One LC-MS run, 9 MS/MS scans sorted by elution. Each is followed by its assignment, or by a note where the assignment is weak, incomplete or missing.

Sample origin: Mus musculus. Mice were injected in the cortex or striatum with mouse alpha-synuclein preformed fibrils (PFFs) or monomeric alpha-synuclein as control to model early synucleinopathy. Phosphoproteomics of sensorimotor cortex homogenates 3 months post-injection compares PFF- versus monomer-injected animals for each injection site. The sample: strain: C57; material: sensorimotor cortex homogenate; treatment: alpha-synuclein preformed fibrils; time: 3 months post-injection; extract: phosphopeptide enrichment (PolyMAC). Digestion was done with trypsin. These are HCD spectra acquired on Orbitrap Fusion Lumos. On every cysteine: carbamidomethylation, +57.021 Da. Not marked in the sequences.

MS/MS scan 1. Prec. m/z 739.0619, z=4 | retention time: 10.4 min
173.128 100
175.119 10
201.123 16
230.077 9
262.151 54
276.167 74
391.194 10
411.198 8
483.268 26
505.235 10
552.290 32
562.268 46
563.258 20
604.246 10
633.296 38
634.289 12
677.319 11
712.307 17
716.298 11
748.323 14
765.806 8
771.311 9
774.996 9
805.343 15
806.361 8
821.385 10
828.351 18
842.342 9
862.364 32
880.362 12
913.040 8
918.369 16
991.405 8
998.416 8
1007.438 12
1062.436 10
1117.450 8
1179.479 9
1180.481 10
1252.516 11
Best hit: SLNGGSDAQESN(deam)HPQHNGDSNEDGKDSR - toss-up / SLN(deam)GGSDAQESNHPQHNGDSNEDGKDSR - long shot / SLNGGSDAQESNHPQHN(deam)GDSNEDGKDSR - long shot / SLNGGSDAQESNHPQHNGDSNEDGKDSR picked at isotope +1 - long shot
Organism: Mus musculus
What each peak is (best match): 173.128: a2+, 175.119: y1+, 201.123: b2+, 262.151: y2+, 411.198: b5-H2O+, 677.319: y6+, 771.311: y14-NH3++, 774.996: y21+++, 806.361: y7+, 828.351: y15++, 842.342: y23+++, 880.362: y25+++, 918.369: y26+++, 1007.438: y9+, 1062.436: y19++, 1117.450: y20-H2O++, 1179.479: y11+, 1180.481: y11+ isotope

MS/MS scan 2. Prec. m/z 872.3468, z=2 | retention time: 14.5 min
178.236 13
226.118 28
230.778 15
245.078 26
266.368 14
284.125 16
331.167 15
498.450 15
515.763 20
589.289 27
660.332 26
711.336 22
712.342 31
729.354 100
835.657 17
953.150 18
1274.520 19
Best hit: EADPGETS(ph)SEAPSETR picked at isotope +1 - long shot / EADPGET(ph)SSEAPSETR picked at isotope +1 - long shot / EADPGETSS(ph)EAPSETR picked at isotope +1 - long shot
The fragments leave the site open.
What each peak is (best match): 589.289: y5+, 660.332: y6+

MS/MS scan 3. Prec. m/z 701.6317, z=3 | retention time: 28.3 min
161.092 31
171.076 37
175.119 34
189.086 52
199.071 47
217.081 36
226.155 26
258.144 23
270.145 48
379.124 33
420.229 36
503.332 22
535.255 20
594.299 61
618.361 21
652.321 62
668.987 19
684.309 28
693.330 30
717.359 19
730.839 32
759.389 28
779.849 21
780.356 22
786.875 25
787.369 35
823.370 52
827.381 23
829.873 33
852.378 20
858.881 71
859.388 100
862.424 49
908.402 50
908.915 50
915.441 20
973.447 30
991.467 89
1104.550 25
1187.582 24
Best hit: STVASCMHRQET(ph)VDCLK picked at isotope +1 - very likely
Bond coverage: 3 of 16
Organism: Mus musculus
What each peak is: 161.092: a2+, 171.076: b2-H2O+, 189.086: b2+, 258.144: int(VAS), 270.145: b3-H2O+, 420.229: y3+, 535.255: y4+, 717.359: y6-H3PO4+, 779.849: y12-H3PO4++, 780.356: y12-H3PO4++ isotope, 823.370: y13-H3PO4++, 858.881: y14-H3PO4++, 859.388: y14-H3PO4++ isotope, 908.402: y15-H3PO4++

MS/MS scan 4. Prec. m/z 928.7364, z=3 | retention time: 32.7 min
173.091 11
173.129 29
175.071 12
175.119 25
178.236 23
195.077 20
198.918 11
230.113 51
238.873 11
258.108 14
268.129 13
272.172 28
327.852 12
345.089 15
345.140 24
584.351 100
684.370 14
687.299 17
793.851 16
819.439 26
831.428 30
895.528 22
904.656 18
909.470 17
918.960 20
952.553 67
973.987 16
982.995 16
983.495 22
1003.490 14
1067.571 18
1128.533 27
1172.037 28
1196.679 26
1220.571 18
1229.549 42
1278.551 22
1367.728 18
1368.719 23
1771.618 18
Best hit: TQN(deam)S(ph)CMEESPTAGDKDGPTLPSKPR - likely / TQNSCMEES(ph)PTAGDKDGPTLPSKPR picked at isotope +1 - long shot / TQNS(ph)CMEESPTAGDKDGPTLPSKPR picked at isotope +1 - long shot
Organism: Mus musculus
What each peak is (best match): 173.091: int(TA), 175.119: y1+, 230.113: b2+, 272.172: y2+, 345.140: b3+, 584.351: y5+, 684.370: y13++, 895.528: y8+, 952.553: y9+, 1067.571: y10+, 1367.728: y13+

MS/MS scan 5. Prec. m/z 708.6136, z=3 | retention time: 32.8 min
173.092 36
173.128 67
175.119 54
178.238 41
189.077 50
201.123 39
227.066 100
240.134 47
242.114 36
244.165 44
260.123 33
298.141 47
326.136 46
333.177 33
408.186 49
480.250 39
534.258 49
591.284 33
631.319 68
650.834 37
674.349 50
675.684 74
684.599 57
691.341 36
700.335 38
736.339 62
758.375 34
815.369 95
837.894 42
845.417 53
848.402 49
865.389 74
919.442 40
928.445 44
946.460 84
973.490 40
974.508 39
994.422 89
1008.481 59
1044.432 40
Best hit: VAS(ph)VEEGDETLDS(ph)PGSQSR picked at isotope +1 - toss-up / VASVEEGDET(ph)LDS(ph)PGSQSR picked at isotope +1 - long shot
The fragments leave the site open.
Organism: Mus musculus
What each peak is (best match): 175.119: y1+, 240.134: b3-H3PO4+, 242.114: int(PGS), 408.186: y8-H3PO4++, 534.258: y5+, 631.319: y6+, 700.335: y7-H3PO4+, 815.369: y8-H3PO4+, 928.445: y9-H3PO4+

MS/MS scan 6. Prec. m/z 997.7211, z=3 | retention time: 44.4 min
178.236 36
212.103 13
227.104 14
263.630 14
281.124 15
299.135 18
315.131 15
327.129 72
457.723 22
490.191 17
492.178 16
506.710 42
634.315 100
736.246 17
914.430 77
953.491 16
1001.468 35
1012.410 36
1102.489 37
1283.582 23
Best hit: SGSMEEDVDTSPGGDYYTSPNS(ph)PTSSSR picked at isotope +1 - toss-up
What each peak is: 212.103: int(PN), 281.124: int(SPN-H2O), 299.135: int(SPN), 327.129: int(PGGD), 457.723: y9-H3PO4++, 490.191: int(PGGDY), 492.178: b5+, 506.710: y9++, 634.315: y6+, 736.246: b7+, 914.430: y9-H3PO4+, 1001.468: y10-H3PO4+, 1012.410: y9+

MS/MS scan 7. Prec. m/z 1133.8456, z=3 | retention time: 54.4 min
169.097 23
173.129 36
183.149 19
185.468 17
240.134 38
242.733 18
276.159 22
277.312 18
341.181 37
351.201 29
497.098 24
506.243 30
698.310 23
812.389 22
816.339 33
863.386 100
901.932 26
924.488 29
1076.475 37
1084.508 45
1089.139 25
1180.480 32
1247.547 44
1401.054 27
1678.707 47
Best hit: T(ph)VGTPIASVPGSTN(deam)TGTVPGSEKDSDPMETEEK - likely
What each peak is: 240.134: b3-H3PO4+, 276.159: y2+, 341.181: b4-H3PO4+, 506.243: y4+, 863.386: y7+, 1076.475: y20++, 1180.480: y10+, 1247.547: y24++, 1678.707: y15+

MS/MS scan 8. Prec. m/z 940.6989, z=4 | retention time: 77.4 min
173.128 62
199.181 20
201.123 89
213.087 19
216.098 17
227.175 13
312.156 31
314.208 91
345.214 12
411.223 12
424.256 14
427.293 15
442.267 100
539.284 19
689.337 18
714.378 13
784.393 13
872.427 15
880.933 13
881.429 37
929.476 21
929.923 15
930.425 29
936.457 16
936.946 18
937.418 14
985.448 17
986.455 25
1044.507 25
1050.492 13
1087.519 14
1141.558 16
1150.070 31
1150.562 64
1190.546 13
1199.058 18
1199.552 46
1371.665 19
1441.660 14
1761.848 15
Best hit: SLLLADSNGYTNLPDVVQPSHSPTEN(deam)S(ph)KGQSPPTK - likely / SLLLADSN(deam)GYTNLPDVVQPSHSPTENS(ph)KGQSPPTK - long shot
What each peak is (best match): 173.128: a2+, 199.181: int(LL-CO), 201.123: b2+, 213.087: int(PD), 216.098: int(TN), 227.175: int(LL), 312.156: int(PDV), 314.208: b3+, 345.214: y3+, 411.223: int(PDVV), 424.256: y4-H2O+, 427.293: b4+, 442.267: y4+, 539.284: int(PDVVQ), 714.378: y7+, 881.429: y17-H3PO4++, 1150.562: y22-H3PO4++, 1190.546: y22-H2O++, 1199.552: y22++, 1761.848: y17-H3PO4+

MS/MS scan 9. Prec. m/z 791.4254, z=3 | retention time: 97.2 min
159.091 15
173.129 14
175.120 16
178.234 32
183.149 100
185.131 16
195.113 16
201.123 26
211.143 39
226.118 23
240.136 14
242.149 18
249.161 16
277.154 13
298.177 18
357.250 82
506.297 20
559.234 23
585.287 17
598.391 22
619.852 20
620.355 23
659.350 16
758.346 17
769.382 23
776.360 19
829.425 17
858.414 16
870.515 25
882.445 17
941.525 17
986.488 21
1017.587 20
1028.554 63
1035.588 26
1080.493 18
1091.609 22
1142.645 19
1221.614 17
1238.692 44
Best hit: VIST(ph)PPTPIFPISDDIGAIPIK picked at isotope +1 - toss-up / VIS(ph)TPPTPIFPISDDIGAIPIK picked at isotope +1 - long shot / VISTPPT(ph)PIFPISDDIGAIPIK picked at isotope +1 - long shot
The fragments leave the site open.
Organism: Mus musculus
What each peak is (best match): 242.149: int(IGA), 298.177: int(PIS), 357.250: y3+, 506.297: int(PPTPI), 598.391: y6+, 619.852: y12++, 620.355: y12++ isotope, 758.346: b7-H2O+, 776.360: b7+, 941.525: y9+, 986.488: b9+, 1028.554: y10+, 1035.588: b10-H3PO4+, 1238.692: y12+